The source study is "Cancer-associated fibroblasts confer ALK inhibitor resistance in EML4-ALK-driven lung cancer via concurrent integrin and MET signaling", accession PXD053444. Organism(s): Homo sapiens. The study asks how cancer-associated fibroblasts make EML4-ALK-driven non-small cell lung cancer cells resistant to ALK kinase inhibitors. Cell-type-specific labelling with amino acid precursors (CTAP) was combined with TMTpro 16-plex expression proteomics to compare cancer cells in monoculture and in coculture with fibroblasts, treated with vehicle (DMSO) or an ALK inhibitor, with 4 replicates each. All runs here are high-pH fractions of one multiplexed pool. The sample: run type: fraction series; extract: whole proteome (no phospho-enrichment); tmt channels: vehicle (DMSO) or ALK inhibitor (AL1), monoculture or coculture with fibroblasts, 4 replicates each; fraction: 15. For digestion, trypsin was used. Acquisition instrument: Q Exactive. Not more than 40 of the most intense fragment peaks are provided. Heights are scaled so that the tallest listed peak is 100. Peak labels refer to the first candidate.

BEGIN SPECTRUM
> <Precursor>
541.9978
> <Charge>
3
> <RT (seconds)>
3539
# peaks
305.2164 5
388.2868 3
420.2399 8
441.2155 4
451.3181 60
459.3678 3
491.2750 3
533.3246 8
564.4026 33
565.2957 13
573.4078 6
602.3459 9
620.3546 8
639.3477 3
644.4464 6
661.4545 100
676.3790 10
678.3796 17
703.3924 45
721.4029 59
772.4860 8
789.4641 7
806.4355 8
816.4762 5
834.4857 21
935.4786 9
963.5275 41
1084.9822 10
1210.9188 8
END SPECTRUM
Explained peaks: 451.3181 -> y1 +K(+304.21) | 564.4026 -> y2 +L | 661.4545 -> y3 +P | 420.2399 -> b1 +(+304.21)-D | 533.3246 -> b2 +L | 620.3546 -> b3 +S | 721.4029 -> b4 +T | 834.4857 -> b5 +I | 963.5275 -> b6 +E | 772.4860 -> y4-H2O | 602.3459 -> b3-H2O | 703.3924 -> b4-H2O | 816.4762 -> b5-H2O
Interpretation: (+304.21)-DLSTIEPLK(+304.21)
Estimated probability: 85%
Close rivals: (+304.21)-DISTLEPLK(+304.21) (15%)
I/L variants: identical fragment masses.
Mods: a TMTpro tag on the N-terminus and a TMTpro tag on K9; Mass error: -1.5 ppm; Backbone bonds with an ion: 8 of 8; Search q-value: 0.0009